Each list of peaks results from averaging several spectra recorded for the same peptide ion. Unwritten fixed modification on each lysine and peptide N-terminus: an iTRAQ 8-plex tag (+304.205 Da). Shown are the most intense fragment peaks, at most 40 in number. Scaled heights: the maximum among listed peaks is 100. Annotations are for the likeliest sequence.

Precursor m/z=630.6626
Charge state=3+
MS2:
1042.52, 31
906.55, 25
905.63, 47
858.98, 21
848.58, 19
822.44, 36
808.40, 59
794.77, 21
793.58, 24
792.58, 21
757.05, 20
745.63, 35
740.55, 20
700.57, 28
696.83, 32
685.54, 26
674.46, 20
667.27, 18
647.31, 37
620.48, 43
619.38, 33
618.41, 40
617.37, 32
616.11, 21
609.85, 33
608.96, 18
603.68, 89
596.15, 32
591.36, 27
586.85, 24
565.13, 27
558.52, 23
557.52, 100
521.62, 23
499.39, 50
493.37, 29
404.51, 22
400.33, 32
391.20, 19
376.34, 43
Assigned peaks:
y5: 557.52
y6 +Q: 685.54
y7 +Y: 848.58
y8 +G: 905.63
y10 2+ +LY: 591.36
b1 +A: 376.34
b5: 822.44
b7 +YG: 1042.52
b8 2+ +Y: 603.68
b12 2+: 808.40
y5 M+1: 558.52
y8 M+1: 906.55
Suggested sequence: AGEM[Oxidation]LYGYQPLATR [99%]
Theoretical neutral mass: 1888.9660 Da
Matched intensity: 40%
Protein match: Allene oxide synthase, chloroplastic (CYP74A, Q96242)
Protein positions: 412-425
Protein's organism: Arabidopsis thaliana
Order not shown by the fragments: G2-M4, P10-A12, T13-R14

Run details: Sample: Arabidopsis thaliana. How were the ions fragmented? By CID. Fragments were measured at unit resolution, so match them within 0.5 m/z.